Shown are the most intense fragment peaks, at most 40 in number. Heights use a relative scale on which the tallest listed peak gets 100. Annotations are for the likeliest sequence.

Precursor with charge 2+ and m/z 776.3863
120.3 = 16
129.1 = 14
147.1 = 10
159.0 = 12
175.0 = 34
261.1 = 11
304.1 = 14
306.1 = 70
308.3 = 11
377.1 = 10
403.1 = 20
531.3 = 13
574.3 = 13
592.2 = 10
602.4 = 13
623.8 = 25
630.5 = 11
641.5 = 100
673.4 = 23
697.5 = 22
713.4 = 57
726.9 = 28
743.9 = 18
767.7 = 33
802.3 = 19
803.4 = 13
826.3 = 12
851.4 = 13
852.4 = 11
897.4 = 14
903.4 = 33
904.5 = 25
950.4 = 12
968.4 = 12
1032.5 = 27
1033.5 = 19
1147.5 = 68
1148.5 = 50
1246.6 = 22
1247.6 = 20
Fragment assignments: b2 (159.0), y1 (175.0), y2 (304.1), b3 (306.1), a4 (377.1), y3 (403.1), y4 (531.3), y10^2+ (574.3), y5 (602.4), y11^2+ (623.8), y6 (673.4), y12^2+ (697.5), precursor-H2O^2+ (767.7), y7 (802.3), a8 (851.4), y8 (903.4), b9 (950.4), y9 (1032.5), y9 isotope (1033.5), y10 (1147.5), y10 isotope (1148.5), y11 (1246.6), y11 isotope (1247.6)
Ranking:
* TGFVDETEAAKVER | 99%
PTMs: none
Calculated monoisotopic mass: 1550.7577 Da
Precursor mass error: +0.3 ppm
Explained intensity: 61%
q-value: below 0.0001
Source protein: FIGNL1-interacting regulator of recombination and mitosis (FIRRM, Q9NSG2)
Position in protein: 749-762
Taxon: Homo sapiens

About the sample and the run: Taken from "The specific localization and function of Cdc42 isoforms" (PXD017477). Material from Homo sapiens was analysed. Sample details: strain: HEK; material: cell lysate; extract: GFP-Trap immunoprecipitation, on-bead trypsin/LysC digest; time: 2 days after transfection. Digestion: trypsin. Instrument: Orbitrap Fusion (fragmentation by HCD). Expect fragment mass errors of up to 0.5 m/z.